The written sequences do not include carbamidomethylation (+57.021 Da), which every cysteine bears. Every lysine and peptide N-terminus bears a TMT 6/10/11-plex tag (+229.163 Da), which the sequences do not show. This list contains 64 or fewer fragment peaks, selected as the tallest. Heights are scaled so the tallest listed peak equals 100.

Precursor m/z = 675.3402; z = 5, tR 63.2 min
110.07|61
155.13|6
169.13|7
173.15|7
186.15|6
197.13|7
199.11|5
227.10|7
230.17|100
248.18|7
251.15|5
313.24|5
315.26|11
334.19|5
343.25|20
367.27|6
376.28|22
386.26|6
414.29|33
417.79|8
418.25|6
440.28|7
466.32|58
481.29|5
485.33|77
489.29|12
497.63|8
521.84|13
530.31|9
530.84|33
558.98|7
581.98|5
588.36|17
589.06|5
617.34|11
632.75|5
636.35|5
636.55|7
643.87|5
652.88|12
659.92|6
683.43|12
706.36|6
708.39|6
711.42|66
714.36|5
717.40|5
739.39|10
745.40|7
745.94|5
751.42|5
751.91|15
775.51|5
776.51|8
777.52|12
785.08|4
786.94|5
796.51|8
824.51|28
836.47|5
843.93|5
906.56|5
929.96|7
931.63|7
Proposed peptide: IAAPELHKGDS(+79.97)DS(+79.97)EEDEPTKK
Confidence in the match: very strong, 99%
Monoisotopic mass: 3371.6710 Da; Precursor error: -1.9 ppm; Intensity explained: 77%; Bond coverage: 16 of 20; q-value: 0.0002; Source protein: Proline-rich protein PRCC (PRCC, Q92733); Protein positions: 147-167; Protein's organism: Homo sapiens; Residues the ladder does not order: P4-E5, G9-D10, S11-S13
Peaks accounted for: y1 = 376.28 | y2 2+ = 367.27 | y3 2+ = 417.79 | y4 = 931.63 | y4 2+ = 466.32 | y5 2+ = 530.84 | y6 2+ = 588.36 | y7 2+ = 652.88 | y8 2+ = 717.40 | b1 = 343.25 | b2 = 414.29 | b3 = 485.33 | b5 = 711.42 | b6 = 824.51 | b7 2+ = 481.29 | b8 2+ = 659.92 | b8 3+ = 440.28 | b10 2+ = 745.94 | b10 3+ = 497.63 | y5-H2O 2+ = 521.84 | y7-H2O 2+ = 643.87 | y8-H2O 2+ = 708.39 | y9-H3PO4 2+ = 751.91 | a1 = 315.26 | a5 = 683.43 | a6 = 796.51 | int(PT) = 199.11 | int(PE) = 227.10 | int(LH) = 251.15 | int(KGD) = 530.31 | imm H = 110.07 | whole tag = 230.17

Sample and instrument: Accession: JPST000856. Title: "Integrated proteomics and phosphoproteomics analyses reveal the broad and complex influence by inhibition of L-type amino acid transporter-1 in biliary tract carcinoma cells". This sample is of Homo sapiens origin. Sample details: strain: HuCCT1; material: biliary tract cancer cells; extract: IMAC phosphopeptide enrichment. Proteins were subjected to digestion with trypsin. The peptides were measured on Q Exactive.